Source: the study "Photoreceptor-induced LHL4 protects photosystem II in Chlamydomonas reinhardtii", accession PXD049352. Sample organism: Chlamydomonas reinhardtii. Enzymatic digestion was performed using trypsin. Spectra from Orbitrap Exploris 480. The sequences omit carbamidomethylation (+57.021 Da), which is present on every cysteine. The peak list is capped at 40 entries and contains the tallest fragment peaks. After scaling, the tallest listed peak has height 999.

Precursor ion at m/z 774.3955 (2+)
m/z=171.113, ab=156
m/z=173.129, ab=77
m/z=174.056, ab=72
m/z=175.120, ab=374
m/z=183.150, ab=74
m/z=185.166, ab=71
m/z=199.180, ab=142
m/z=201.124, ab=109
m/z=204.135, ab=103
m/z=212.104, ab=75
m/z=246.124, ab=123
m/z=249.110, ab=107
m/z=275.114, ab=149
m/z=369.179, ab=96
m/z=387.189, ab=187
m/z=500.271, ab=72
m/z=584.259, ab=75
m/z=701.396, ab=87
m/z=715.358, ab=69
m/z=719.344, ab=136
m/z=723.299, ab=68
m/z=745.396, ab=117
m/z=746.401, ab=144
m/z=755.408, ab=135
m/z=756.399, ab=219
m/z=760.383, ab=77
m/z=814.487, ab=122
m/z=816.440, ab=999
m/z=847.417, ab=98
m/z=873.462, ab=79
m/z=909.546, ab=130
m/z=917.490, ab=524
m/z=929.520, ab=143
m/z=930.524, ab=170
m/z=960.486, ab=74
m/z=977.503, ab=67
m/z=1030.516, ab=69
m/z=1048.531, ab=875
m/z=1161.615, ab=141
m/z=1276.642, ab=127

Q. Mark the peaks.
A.
  171.113 b2+
  175.120 y1+
  369.179 b4-H2O+
  387.189 b4+
  500.271 b5+
  816.440 y7+
  917.490 y8+
  1030.516 y9-H2O+
  1048.531 y9+
  1161.615 y10+
  1276.642 y11+

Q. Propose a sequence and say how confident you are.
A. GLTDIMTPLQTAMR - 0.90

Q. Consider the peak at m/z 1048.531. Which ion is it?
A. The peak at m/z 1048.531 comes from y9+, that is, the last 9 residues (MTPLQTAMR), charge 1+.

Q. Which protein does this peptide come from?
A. VWFA domain-containing protein (CHLRE_08g364300v5, A0A2K3DGS4), residues 402 to 415.

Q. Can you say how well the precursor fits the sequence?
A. A theoretical m/z of 774.3996 puts the error at -5.4 ppm.

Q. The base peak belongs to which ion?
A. For m/z 816.440, the assignment is y7+: the last 7 residues (PLQTAMR), charge 1+.